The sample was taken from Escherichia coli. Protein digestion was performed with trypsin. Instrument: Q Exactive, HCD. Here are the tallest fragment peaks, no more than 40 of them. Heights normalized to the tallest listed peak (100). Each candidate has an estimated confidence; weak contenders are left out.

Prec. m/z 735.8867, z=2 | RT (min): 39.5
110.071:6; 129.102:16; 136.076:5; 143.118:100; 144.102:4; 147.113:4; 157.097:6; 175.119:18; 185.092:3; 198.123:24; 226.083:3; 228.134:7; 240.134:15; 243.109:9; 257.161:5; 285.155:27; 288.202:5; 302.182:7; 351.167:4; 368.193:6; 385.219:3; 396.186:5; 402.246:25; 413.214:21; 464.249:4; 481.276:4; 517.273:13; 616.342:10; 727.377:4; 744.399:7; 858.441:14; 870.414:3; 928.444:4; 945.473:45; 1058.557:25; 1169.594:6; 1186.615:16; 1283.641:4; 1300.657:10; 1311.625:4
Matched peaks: y1 at 175.119 | y2 at 288.202 | y3 at 402.246 | y4 at 517.273 | y5 at 616.342 | y6 at 744.399 | y7 at 858.441 | y8 at 945.473 | y9 at 1058.557 | y10 at 1186.615 | y11 at 1300.657 | b2 at 285.155 | b3 at 413.214 | b6 at 727.377 | y8-NH3 at 928.444 | y10-NH3 at 1169.594 | y11-NH3 at 1283.641 | b3-NH3 at 396.186 | a1 at 143.118 | a2 at 257.161 | a3 at 385.219 | int(QV) at 228.134 | int(NQ) at 243.109
Match: [+57.0215]-LNQLSNQVDNLR
Certainty: 80%